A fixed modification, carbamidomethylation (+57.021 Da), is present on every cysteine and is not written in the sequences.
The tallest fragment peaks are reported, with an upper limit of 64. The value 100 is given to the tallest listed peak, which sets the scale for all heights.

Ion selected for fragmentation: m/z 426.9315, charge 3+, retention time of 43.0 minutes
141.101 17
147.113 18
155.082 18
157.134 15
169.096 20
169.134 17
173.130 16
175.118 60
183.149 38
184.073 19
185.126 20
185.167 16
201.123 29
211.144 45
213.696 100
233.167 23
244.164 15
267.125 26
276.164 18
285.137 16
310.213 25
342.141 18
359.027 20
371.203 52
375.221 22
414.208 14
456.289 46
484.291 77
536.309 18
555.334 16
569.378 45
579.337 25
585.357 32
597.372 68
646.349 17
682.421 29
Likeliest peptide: VRDLLPPIVEK - very strong
Precursor mass error: +1.5 ppm
Explained intensity: 36%
Protein's organism: Mycobacterium tuberculosis
Identified fragments: y1 = 147.11 | int PIV = 310.21 | b3 = 371.20 | y3 = 375.22 | b4 = 484.29 | int PPIVE = 536.31 | a5 = 569.38 | y5 = 585.36 | b5 = 597.37 | y6 = 682.42

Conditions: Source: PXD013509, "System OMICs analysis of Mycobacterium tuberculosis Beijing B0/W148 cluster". The sample was sourced from Mycobacterium tuberculosis. Cells grown statically in Middlebrook 7H9 with OADC, bead-beating lysis, SDS/DTT, 1D SDS-PAGE, in-gel trypsin digestion (fractionated or total load), C18 cleanup; nano-LC C18 with Q Exactive HF, data-dependent top-25 HCD. Protease used: trypsin.